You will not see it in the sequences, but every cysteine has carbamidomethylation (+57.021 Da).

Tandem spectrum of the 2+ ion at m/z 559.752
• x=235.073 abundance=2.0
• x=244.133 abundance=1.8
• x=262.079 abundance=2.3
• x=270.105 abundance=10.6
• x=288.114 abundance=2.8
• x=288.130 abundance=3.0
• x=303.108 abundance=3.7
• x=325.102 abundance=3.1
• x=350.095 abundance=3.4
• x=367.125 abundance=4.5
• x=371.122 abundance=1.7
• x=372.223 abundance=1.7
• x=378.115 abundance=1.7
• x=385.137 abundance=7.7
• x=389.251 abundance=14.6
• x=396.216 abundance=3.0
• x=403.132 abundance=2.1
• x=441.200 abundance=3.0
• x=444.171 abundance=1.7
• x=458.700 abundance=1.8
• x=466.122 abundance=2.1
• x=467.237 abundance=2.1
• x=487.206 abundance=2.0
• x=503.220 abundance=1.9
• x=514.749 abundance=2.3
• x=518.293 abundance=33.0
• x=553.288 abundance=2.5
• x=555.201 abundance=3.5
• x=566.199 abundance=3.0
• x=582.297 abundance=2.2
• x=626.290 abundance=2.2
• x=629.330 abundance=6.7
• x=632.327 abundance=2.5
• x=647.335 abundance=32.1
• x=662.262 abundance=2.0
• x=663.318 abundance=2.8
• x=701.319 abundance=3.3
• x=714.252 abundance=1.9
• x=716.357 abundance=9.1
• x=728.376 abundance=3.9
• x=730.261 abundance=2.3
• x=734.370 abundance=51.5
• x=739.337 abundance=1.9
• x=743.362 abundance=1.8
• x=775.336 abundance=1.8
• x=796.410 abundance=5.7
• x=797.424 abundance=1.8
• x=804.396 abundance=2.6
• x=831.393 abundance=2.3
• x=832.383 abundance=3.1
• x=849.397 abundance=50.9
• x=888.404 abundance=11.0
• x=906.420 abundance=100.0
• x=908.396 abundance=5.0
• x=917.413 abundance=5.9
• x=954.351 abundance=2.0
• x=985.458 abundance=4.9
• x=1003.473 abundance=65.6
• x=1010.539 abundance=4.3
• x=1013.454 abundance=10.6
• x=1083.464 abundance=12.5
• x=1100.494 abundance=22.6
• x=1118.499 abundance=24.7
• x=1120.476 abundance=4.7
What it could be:
* DPGDSEELTR: 0.99
Share of listed intensity explained: 73%
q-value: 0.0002
From protein: Uncharacterized protein C1orf198 (C1orf198, Q9H425)
Position in protein: 84-93
Order not fixed by the main ion series: L8-R10
Fragment matches: 270.11 (b3), 367.13 (b4-H2O), 372.22 (y3-NH3), 385.14 (b4), 389.25 (y3), 518.29 (y4), 629.33 (y5-H2O), 647.34 (y5), 716.36 (y6-H2O), 730.26 (b7), 734.37 (y6), 831.39 (y7-H2O), 849.40 (y7), 888.40 (y8-H2O), 906.42 (y8), 985.46 (y9-H2O), 1003.47 (y9), 1118.50 (p)

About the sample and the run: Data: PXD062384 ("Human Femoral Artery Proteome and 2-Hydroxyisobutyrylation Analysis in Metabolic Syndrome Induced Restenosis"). Sample source (organism): Homo sapiens. The proteins were cleaved with trypsin. The instrument used was timsTOF Pro. Peaks come from MaxQuant's processed lists, in which most multiply charged fragments are given as 1+.